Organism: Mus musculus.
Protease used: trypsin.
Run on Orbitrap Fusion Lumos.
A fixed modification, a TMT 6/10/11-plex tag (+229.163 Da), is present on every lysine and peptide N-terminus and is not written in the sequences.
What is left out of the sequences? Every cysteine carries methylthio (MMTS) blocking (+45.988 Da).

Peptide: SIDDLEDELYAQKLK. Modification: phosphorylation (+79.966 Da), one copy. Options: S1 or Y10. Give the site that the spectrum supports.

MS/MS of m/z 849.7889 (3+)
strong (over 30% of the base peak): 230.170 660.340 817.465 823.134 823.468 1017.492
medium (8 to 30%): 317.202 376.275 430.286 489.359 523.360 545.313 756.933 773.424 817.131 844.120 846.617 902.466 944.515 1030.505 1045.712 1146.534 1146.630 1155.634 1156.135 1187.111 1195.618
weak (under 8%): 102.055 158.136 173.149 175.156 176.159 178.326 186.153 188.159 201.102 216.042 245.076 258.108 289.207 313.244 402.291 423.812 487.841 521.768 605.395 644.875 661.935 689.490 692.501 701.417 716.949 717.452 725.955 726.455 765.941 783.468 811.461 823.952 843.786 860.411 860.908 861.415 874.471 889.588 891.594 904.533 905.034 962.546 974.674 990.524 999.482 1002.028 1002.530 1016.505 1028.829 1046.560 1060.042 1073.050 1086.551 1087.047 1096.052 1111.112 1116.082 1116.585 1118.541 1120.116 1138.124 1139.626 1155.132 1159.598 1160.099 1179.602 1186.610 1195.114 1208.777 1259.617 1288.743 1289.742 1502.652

The site is Y10, that is, SIDDLEDELY[Phospho]AQKLK. Fits Y10, not S1: b3 at 545.313, b4 at 660.340 and b7 at 1017.492.

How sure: almost certain, 99%
Peak labels:
* 102.06 = Imm-E
* 216.04 = Imm-Y(ph)
* 230.17 = cleaved tag
* 245.08 = internal ED
* 289.21 = a1
* 317.20 = b1
* 376.28 = y1
* 402.29 = a2
* 423.81 = y3^2
* 430.29 = b2
* 487.84 = y4^2
* 489.36 = y2
* 523.36 = y5^2
* 545.31 = b3
* 644.88 = y6^2
* 660.34 = b4
* 701.42 = y7^2
* 756.93 = y8-18^2
* 765.94 = y8^2
* 773.42 = b5
* 817.13 = prec-98^3
* 843.79 = prec-18^3
* 844.12 = prec-17^3
* 846.62 = y3
* 874.47 = a6
* 902.47 = b6
* 944.52 = y11^2
* 974.67 = y4
* 999.48 = b7-18
* 1002.03 = y12^2
* 1002.53 = y12^2 M+1
* 1017.49 = b7
* 1045.71 = y5
* 1086.55 = b14^2
* 1087.05 = b14^2 M+1
* 1116.08 = y14^2
* 1116.59 = y14^2 M+1
* 1118.54 = a8
* 1146.53 = b8
* 1259.62 = b9
* 1288.74 = y6
* 1289.74 = y6 M+1
* 1502.65 = b10